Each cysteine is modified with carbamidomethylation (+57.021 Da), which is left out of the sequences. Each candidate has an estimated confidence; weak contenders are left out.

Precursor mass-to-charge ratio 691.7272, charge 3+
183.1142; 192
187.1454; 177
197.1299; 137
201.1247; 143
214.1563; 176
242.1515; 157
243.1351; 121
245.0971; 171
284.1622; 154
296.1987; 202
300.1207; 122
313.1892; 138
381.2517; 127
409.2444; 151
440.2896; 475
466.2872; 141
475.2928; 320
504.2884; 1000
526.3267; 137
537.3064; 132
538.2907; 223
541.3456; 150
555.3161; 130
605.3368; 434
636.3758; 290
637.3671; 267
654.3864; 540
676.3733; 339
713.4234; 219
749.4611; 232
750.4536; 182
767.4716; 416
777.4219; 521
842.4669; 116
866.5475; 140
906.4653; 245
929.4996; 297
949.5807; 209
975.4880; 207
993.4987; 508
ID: QLALEVIVTLSETATPM(+15.99)LK
Confidence in the match: very strong, 99%
Other contenders: none
Formula: C92H161N21O30S
Error: +7.7 ppm
Matched intensity: 79%
Bond coverage: 12 of 18
Protein match: Ran-binding protein 6 (RANBP6, O60518)
Residues: 285-303
Taxon: Homo sapiens
Interpreted peaks:
183.1142; 192 internal VT-H2O
187.1454; 177 ?
197.1299; 137 ?
201.1247; 143 internal VT
214.1563; 176 a2
242.1515; 157 b2
243.1351; 121 internal LE
245.0971; 171 internal PM(+15.99)
284.1622; 154 ?
296.1987; 202 ?
300.1207; 122 ?
313.1892; 138 b3
381.2517; 127 ?
409.2444; 151 b4-NH3
440.2896; 475 y4-CH4SO
466.2872; 141 ?
475.2928; 320 ?
504.2884; 1000 y4
526.3267; 137 ?
537.3064; 132 b5-H2O
538.2907; 223 b5-NH3
541.3456; 150 ?
555.3161; 130 b5
605.3368; 434 y5
636.3758; 290 b6-H2O
637.3671; 267 ?
654.3864; 540 b6
676.3733; 339 y6
713.4234; 219 y7-CH4SO
749.4611; 232 b7-H2O
750.4536; 182 ?
767.4716; 416 b7
777.4219; 521 y7
842.4669; 116 y8-CH4SO
866.5475; 140 b8
906.4653; 245 y8
929.4996; 297 y9-CH4SO
949.5807; 209 b9-H2O
975.4880; 207 y9-H2O
993.4987; 508 y9

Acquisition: Sample organism: Homo sapiens. Cleavage enzyme: trypsin. Precursors were fragmented using HCD.